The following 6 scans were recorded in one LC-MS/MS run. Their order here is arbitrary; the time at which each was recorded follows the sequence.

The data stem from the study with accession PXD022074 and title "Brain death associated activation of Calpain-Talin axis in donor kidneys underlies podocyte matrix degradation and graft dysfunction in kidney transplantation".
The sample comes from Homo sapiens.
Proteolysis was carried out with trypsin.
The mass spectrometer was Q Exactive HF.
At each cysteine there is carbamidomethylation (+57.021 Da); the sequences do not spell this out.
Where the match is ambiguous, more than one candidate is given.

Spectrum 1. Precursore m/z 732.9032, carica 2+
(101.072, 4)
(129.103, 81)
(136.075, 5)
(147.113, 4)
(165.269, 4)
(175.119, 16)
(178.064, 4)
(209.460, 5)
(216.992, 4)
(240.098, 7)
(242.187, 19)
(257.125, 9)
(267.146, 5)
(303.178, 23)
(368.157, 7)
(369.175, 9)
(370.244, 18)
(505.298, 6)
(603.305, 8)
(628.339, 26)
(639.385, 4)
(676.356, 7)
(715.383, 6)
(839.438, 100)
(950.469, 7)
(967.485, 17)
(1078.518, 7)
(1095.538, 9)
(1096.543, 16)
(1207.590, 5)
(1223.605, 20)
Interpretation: IKQQQPNPVEQR
Probability correct: 99%
Ions assigned:
(101.072, 4) "immonium Q"
(129.103, 81) "none"
(136.075, 5) "none"
(147.113, 4) "none"
(165.269, 4) "none"
(175.119, 16) "y1"
(178.064, 4) "none"
(209.460, 5) "none"
(216.992, 4) "none"
(240.098, 7) "none"
(242.187, 19) "b2"
(257.125, 9) "internal-QQ"
(267.146, 5) "none"
(303.178, 23) "y2"
(368.157, 7) "none"
(369.175, 9) "none"
(370.244, 18) "b3"
(505.298, 6) "none"
(603.305, 8) "y10-H2O++"
(628.339, 26) "y5"
(639.385, 4) "none"
(676.356, 7) "y11++"
(715.383, 6) "none"
(839.438, 100) "y7"
(950.469, 7) "y8-NH3"
(967.485, 17) "y8"
(1078.518, 7) "y9-NH3"
(1095.538, 9) "y9"
(1096.543, 16) "none"
(1207.590, 5) "none"
(1223.605, 20) "y10"
Elution time: 23.1 minutes

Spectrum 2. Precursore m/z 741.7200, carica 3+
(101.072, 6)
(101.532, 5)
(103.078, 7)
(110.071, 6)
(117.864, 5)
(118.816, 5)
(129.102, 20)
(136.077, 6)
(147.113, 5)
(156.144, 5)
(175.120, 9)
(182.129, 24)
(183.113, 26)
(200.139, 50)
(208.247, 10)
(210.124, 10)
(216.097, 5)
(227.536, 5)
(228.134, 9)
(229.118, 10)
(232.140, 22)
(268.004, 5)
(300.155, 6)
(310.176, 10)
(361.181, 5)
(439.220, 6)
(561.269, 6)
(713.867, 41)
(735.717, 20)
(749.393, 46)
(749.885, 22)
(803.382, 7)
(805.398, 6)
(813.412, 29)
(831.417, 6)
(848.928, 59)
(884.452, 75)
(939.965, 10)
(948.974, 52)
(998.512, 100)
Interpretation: QVVEAAQAPIQERLEAEEGR
Probability correct: 99%
Ions assigned:
(101.072, 6) "a1"
(101.532, 5) "none"
(103.078, 7) "none"
(110.071, 6) "none"
(117.864, 5) "none"
(118.816, 5) "none"
(129.102, 20) "none"
(136.077, 6) "none"
(147.113, 5) "none"
(156.144, 5) "none"
(175.120, 9) "y1"
(182.129, 24) "none"
(183.113, 26) "none"
(200.139, 50) "a2"
(208.247, 10) "none"
(210.124, 10) "b2-H2O"
(216.097, 5) "none"
(227.536, 5) "none"
(228.134, 9) "b2"
(229.118, 10) "internal-VE"
(232.140, 22) "y2"
(268.004, 5) "none"
(300.155, 6) "internal-VEA"
(310.176, 10) "b3-NH3"
(361.181, 5) "y3"
(439.220, 6) "b4-NH3"
(561.269, 6) "y5"
(713.867, 41) "y12++"
(735.717, 20) "prec-H2O+++"
(749.393, 46) "y13++"
(749.885, 22) "none"
(803.382, 7) "y7"
(805.398, 6) "none"
(813.412, 29) "y14++"
(831.417, 6) "none"
(848.928, 59) "y15++"
(884.452, 75) "y16++"
(939.965, 10) "y17-H2O++"
(948.974, 52) "y17++"
(998.512, 100) "y18++"
Elution time: 42.8 minutes

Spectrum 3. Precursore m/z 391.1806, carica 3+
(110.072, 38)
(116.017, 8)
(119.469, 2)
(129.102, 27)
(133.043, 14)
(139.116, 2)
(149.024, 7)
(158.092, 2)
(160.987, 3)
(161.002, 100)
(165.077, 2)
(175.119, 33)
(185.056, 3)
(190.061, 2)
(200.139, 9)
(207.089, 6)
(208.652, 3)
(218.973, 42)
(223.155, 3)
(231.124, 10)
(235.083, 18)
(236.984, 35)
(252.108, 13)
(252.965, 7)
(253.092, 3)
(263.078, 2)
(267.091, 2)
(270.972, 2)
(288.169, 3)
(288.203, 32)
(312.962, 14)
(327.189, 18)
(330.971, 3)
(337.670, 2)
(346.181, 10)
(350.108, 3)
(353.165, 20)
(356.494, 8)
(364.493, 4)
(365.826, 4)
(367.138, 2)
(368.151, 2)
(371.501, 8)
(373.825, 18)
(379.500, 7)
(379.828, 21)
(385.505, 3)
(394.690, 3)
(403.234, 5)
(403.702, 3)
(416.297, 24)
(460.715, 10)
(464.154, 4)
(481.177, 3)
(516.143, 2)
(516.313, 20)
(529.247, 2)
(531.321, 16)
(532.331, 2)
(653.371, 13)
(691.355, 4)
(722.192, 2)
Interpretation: NHDNCDKIR
Probability correct: 99%
Ions assigned:
(110.072, 38) "immonium H"
(116.017, 8) "none"
(119.469, 2) "none"
(129.102, 27) "none"
(133.043, 14) "immonium C(cam)"
(139.116, 2) "none"
(149.024, 7) "none"
(158.092, 2) "y1-NH3"
(160.987, 3) "none"
(161.002, 100) "none"
(165.077, 2) "none"
(175.119, 33) "y1"
(185.056, 3) "none"
(190.061, 2) "none"
(200.139, 9) "y3-NH3++"
(207.089, 6) "none"
(208.652, 3) "y3++"
(218.973, 42) "none"
(223.155, 3) "none"
(231.124, 10) "none"
(235.083, 18) "b2-NH3"
(236.984, 35) "none"
(252.108, 13) "b2"
(252.965, 7) "none"
(253.092, 3) "none"
(263.078, 2) "none"
(267.091, 2) "none"
(270.972, 2) "none"
(288.169, 3) "none"
(288.203, 32) "y2"
(312.962, 14) "none"
(327.189, 18) "none"
(330.971, 3) "none"
(337.670, 2) "y5-NH3++"
(346.181, 10) "y5++"
(350.108, 3) "b3-NH3"
(353.165, 20) "y8+++"
(356.494, 8) "none"
(364.493, 4) "none"
(365.826, 4) "none"
(367.138, 2) "b3"
(368.151, 2) "none"
(371.501, 8) "none"
(373.825, 18) "none"
(379.500, 7) "none"
(379.828, 21) "none"
(385.505, 3) "prec-NH3+++"
(394.690, 3) "y6-NH3++"
(403.234, 5) "none"
(403.702, 3) "none"
(416.297, 24) "y3"
(460.715, 10) "y7++"
(464.154, 4) "b4-NH3"
(481.177, 3) "b4"
(516.143, 2) "none"
(516.313, 20) "none"
(529.247, 2) "y8++"
(531.321, 16) "y4"
(532.331, 2) "none"
(653.371, 13) "none"
(691.355, 4) "y5"
(722.192, 2) "none"
Elution time: 18.8 minutes

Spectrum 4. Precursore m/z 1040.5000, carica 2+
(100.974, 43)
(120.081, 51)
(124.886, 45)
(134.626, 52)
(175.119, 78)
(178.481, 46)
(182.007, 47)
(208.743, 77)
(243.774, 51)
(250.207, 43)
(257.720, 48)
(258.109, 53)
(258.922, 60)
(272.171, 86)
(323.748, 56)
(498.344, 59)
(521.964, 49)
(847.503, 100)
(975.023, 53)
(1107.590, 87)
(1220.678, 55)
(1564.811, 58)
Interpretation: QEEEQSEIMEYSVLLPR
Probability correct: 99%
Ions assigned:
(100.974, 43) "none"
(120.081, 51) "none"
(124.886, 45) "none"
(134.626, 52) "none"
(175.119, 78) "y1"
(178.481, 46) "none"
(182.007, 47) "none"
(208.743, 77) "none"
(243.774, 51) "none"
(250.207, 43) "none"
(257.720, 48) "none"
(258.109, 53) "b2"
(258.922, 60) "none"
(272.171, 86) "y2"
(323.748, 56) "none"
(498.344, 59) "y4"
(521.964, 49) "none"
(847.503, 100) "y7"
(975.023, 53) "none"
(1107.590, 87) "y9"
(1220.678, 55) "y10"
(1564.811, 58) "y13"
Elution time: 63.8 minutes

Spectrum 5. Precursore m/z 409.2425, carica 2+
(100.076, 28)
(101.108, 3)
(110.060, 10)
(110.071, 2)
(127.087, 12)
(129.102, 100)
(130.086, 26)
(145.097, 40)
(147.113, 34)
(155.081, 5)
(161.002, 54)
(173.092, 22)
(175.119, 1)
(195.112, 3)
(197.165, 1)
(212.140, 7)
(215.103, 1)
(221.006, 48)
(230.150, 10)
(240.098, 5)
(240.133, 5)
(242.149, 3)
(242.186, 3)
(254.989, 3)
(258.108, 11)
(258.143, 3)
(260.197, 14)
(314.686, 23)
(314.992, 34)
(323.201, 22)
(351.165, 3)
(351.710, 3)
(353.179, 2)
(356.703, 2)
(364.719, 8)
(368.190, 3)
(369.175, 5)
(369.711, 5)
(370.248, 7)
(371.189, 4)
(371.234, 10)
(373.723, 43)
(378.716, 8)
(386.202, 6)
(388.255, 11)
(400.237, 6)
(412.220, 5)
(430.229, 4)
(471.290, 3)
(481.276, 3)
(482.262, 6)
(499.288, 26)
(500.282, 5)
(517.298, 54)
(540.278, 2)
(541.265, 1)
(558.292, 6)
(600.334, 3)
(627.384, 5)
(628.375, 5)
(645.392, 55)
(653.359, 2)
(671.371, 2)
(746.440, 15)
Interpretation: ATKEQLK
Probability correct: 99%
Ions assigned:
(100.076, 28) "none"
(101.108, 3) "immonium K"
(110.060, 10) "none"
(110.071, 2) "none"
(127.087, 12) "none"
(129.102, 100) "y1-H2O"
(130.086, 26) "y1-NH3"
(145.097, 40) "a2"
(147.113, 34) "y1"
(155.081, 5) "b2-H2O"
(161.002, 54) "none"
(173.092, 22) "b2"
(175.119, 1) "none"
(195.112, 3) "none"
(197.165, 1) "none"
(212.140, 7) "internal-TK-H2O"
(215.103, 1) "none"
(221.006, 48) "none"
(230.150, 10) "internal-TK"
(240.098, 5) "internal-EQ-H2O"
(240.133, 5) "internal-KE-H2O"
(242.149, 3) "internal-QL"
(242.186, 3) "y2-H2O"
(254.989, 3) "none"
(258.108, 11) "internal-EQ"
(258.143, 3) "internal-KE"
(260.197, 14) "y2"
(314.686, 23) "y5-NH3++"
(314.992, 34) "none"
(323.201, 22) "y5++"
(351.165, 3) "none"
(351.710, 3) "none"
(353.179, 2) "internal-EQL-H2O"
(356.703, 2) "none"
(364.719, 8) "y6-H2O++"
(368.190, 3) "internal-KEQ-H2O"
(369.175, 5) "none"
(369.711, 5) "none"
(370.248, 7) "none"
(371.189, 4) "internal-EQL"
(371.234, 10) "none"
(373.723, 43) "y6++"
(378.716, 8) "none"
(386.202, 6) "internal-KEQ"
(388.255, 11) "y3"
(400.237, 6) "prec-H2O++"
(412.220, 5) "b4-H2O"
(430.229, 4) "b4"
(471.290, 3) "none"
(481.276, 3) "none"
(482.262, 6) "none"
(499.288, 26) "y4-H2O"
(500.282, 5) "none"
(517.298, 54) "y4"
(540.278, 2) "b5-H2O"
(541.265, 1) "b5-NH3"
(558.292, 6) "b5"
(600.334, 3) "none"
(627.384, 5) "y5-H2O"
(628.375, 5) "none"
(645.392, 55) "y5"
(653.359, 2) "b6-H2O"
(671.371, 2) "b6"
(746.440, 15) "y6"
Elution time: 19.0 minutes

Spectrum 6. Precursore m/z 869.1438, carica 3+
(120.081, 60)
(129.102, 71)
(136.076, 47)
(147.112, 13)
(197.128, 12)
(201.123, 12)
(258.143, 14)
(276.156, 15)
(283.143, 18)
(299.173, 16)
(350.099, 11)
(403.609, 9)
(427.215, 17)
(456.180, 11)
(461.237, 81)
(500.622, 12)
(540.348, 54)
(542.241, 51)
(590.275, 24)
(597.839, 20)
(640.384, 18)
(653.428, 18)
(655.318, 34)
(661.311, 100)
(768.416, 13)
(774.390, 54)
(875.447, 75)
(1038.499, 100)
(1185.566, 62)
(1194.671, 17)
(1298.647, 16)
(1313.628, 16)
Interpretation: IKQGLLPSLEDLLFYTIAEGQEK
Probability correct: 99%
Ions assigned:
(120.081, 60) "immonium F"
(129.102, 71) "y1-H2O"
(136.076, 47) "immonium Y"
(147.112, 13) "y1"
(197.128, 12) "none"
(201.123, 12) "internal-SL"
(258.143, 14) "y2-H2O"
(276.156, 15) "y2"
(283.143, 18) "none"
(299.173, 16) "none"
(350.099, 11) "none"
(403.609, 9) "none"
(427.215, 17) "internal-PSLE"
(456.180, 11) "none"
(461.237, 81) "y4"
(500.622, 12) "none"
(540.348, 54) "b5"
(542.241, 51) "internal-PSLED"
(590.275, 24) "y5"
(597.839, 20) "b11++"
(640.384, 18) "none"
(653.428, 18) "b6"
(655.318, 34) "none"
(661.311, 100) "y6"
(768.416, 13) "none"
(774.390, 54) "y7"
(875.447, 75) "y8"
(1038.499, 100) "y9"
(1185.566, 62) "y10"
(1194.671, 17) "b11"
(1298.647, 16) "y11"
(1313.628, 16) "none"
Elution time: 78.7 minutes